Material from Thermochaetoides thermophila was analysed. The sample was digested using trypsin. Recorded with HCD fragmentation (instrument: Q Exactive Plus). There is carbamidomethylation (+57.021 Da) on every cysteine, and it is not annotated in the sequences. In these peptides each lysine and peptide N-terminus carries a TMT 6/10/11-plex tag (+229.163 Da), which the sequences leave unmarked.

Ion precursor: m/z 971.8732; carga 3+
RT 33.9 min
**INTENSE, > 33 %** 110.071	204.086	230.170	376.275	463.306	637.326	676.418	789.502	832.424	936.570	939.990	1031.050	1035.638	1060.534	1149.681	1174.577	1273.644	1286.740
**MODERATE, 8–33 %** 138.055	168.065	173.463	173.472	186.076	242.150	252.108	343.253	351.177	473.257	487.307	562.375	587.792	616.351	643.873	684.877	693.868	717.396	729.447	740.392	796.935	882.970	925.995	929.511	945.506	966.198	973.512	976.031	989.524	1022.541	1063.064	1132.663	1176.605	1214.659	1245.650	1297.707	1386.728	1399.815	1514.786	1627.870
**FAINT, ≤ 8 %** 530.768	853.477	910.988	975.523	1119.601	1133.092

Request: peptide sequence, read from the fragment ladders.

For precursor m/z 971.8732 and charge 3+: neutral mass 2912.598 Da.

The y ladder begins at 19.018 (water plus a proton) and is read from the C-terminus:
y1 376.275: +357.257 = K(+229.16)
y2 463.306: +87.031 = S
y3 562.375: +99.069 = V
y4 676.418: +114.043 = N
y5 789.502: +113.084 = L/I
y6 936.570: +147.068 = F
y7 1035.638: +99.068 = V
y8 1149.681: +114.043 = N
y9 1286.740: +137.059 = H
y10 1399.815: +113.075 = L/I
Last y ion to whole peptide (MH+): 1513.79 = an unassigned stretch

For the b series, read from the N-terminus and start from a proton (1.007):
b 487.307: +486.300 = a gap that may be R + T, after taking off the terminal +229.16 (this step gives no order)
b 616.351: +129.044 = E
b 717.396: +101.045 = T
b 832.424: +115.028 = D
b 945.506: +113.082 = L/I
b 1060.534: +115.028 = D
b 1174.577: +114.043 = N
b 1273.644: +99.067 = V
b 1386.728: +113.084 = L/I
b 1514.786: +128.058 = Q
b 1627.870: +113.084 = L/I

Combined: [486.300 Da]ETDLDNVLQLHNVFLNVSK. These steps give only the mass of each gap. Each L may be isoleucine.

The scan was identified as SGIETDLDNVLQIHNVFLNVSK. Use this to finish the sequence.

(tmt)-SGI accounts for the 486.300 gap (calc. 486.300).
Peptide mass: 2912.601 Da (calculated).

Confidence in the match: 0.99
Peak identities:
mz,ion
110.071,imm(H)
230.170,cleaved tag
242.150,int LQ
252.108,int HN
351.177,int HNV
376.275,y1
463.306,y2
487.307,b3
562.375,y3
616.351,b4
643.873,y9^2
676.418,y4
717.396,b5
789.502,y5
832.424,b6
882.970,b14^2
936.570,y6
939.990,b15^2
945.506,b7
966.198,precursor-NH3^3
989.524,b16^2
1035.638,y7
1060.534,b8
1063.064,b17^2
1119.601,b18^2
1132.663,y8-NH3
1149.681,y8
1174.577,b9
1245.650,a10
1273.644,b10
1286.740,y9
1386.728,b11
1399.815,y10
1514.786,b12
1627.870,b13